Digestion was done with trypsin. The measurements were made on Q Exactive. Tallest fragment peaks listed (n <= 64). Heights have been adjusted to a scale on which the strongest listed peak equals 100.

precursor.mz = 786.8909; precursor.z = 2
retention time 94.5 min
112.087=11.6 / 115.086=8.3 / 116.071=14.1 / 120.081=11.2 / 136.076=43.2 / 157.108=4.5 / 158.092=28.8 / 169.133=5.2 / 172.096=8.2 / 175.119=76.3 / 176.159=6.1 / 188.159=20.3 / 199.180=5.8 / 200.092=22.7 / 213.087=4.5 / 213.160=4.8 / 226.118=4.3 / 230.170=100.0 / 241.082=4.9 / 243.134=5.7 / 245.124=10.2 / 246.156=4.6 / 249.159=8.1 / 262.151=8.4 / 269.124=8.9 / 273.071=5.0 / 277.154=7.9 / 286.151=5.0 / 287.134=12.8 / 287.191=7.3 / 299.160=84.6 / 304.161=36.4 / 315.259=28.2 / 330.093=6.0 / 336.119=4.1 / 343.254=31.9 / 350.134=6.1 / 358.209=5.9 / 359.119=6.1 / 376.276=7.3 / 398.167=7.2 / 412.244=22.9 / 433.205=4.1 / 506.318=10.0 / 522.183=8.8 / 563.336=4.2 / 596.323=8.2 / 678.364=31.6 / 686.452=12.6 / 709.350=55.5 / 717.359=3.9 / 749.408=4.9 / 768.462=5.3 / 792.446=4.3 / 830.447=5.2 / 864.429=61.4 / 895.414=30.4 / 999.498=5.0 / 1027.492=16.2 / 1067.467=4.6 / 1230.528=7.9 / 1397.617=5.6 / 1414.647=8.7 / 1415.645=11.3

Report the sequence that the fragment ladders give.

The precursor has m/z 786.8909 and charge 2+, which gives a neutral mass of 1571.767 Da.

y ladder (C-terminus first), start = water + proton (19.018):
y1 175.119: +156.101 = R
y2 304.161: +129.042 = E
y3 433.205: +129.044 = E
y5 709.350: +276.145 = a gap that fits L/I + Y (order open)
y ion 895.414: +186.064 = a gap that fits W, or A + D, or E + G (order open)
y ion 1067.467: +172.053 = a gap that fits D + G (order open)
y ion 1230.528: +163.061 = Y
From the last y ion up to MH+: 342.25 = L/I with the terminal +229.16

b ions: N-terminus first, starting mass one proton (1.007):
b1 343.254: +342.247 = L/I with the terminal +229.16
b2 506.318: +163.064 = Y
b3 563.336: +57.018 = G
b4 678.364: +115.028 = D
b5 749.408: +71.044 = A
b6 864.429: +115.021 = D
b7 1027.492: +163.063 = Y

b 1027.492 plus y 433.205 differs from the neutral mass plus two protons by 113.08 = L/I

The sequence assigned to this spectrum is (tmt)-LYGDADYLEER, and its computed mass is 1571.767 Da. The steps do not tell L from I, so the letters chosen there are not shown by the ladders.

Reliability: high
Matched peaks: whole tag at 230.170, y1 at 175.119, b6 at 864.429, y5 at 709.350, imm(Y) at 136.076, y2 at 304.161, b1 at 343.254, b4 at 678.364, y7 at 895.414, y1-NH3 at 158.092, a1 at 315.259, b7 at 1027.492, y2-NH3 at 287.134, imm(R-NH3) at 112.087, b2 at 506.318, int(YL-CO) at 249.159, int(YL) at 277.154, y10 at 1230.528, int(GDAD) at 359.119, int(ADY) at 350.134, int(LE) at 243.134, a7 at 999.498, y2-H2O at 286.151, b5 at 749.408, y9 at 1067.467, y1-H2O at 157.108, b3 at 563.336, int(YGD) at 336.119, y3 at 433.205